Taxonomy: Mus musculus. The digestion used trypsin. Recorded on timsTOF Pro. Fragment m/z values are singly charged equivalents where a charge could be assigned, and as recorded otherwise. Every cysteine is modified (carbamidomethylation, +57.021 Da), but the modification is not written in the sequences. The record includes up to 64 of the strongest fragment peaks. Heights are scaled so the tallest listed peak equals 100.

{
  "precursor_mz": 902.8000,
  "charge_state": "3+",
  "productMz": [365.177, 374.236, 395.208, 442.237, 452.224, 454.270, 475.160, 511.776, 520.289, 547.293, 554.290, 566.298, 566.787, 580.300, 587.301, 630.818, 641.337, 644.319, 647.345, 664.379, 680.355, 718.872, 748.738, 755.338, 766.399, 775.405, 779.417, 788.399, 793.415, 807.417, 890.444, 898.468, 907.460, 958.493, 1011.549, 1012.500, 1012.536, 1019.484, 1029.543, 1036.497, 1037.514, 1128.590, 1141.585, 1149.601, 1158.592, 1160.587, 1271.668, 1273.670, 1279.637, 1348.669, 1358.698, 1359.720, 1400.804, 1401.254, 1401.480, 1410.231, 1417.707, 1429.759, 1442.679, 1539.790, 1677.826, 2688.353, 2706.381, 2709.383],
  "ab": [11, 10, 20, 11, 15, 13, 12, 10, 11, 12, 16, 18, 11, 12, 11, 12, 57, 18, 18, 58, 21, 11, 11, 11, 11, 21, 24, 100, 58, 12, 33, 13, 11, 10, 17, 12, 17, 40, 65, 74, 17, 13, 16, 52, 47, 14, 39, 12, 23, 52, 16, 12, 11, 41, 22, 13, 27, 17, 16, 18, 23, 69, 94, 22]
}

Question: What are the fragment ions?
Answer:
788.399,y_6
2706.381,parent
1036.497,b_9
1029.543,y_8
793.415,b_7
664.379,b_6
641.337,y_5
1149.601,b_10
1348.669,b_12
1158.592,y_9
1019.484,b_9-NH3
1271.668,y_10
890.444,b_8-NH3
1417.707,b_13-H2O
779.417,y_13++
1677.826,b_15
775.405,b_7-H2O
1539.790,y_13-H2O
647.345,b_6-NH3
566.298,b_10-H2O++
1012.536,y_8-NH3
1429.759,y_12
1011.549,y_8-H2O
1358.698,y_11
1141.585,y_9-NH3
452.224,b_4
630.818,b_11-NH3++
547.293,b_5-H2O
766.399,b_14-NH3++
566.787,b_10-NH3++
907.460,b_8
442.237,y_7-H2O++

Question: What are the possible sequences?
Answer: {"QSVHLVENEIQASIEQIFSHLER": "99%"}

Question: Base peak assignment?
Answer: The m/z 788.399 peak is y_6, meaning the last 6 residues (FSHLER), charge 1+.

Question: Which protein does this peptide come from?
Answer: Golgi SNAP receptor complex member 2 (Gosr2, O35166), residues 28 to 50.

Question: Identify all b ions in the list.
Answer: b4, b6, b7, b8, b9, b10, b12 and b15.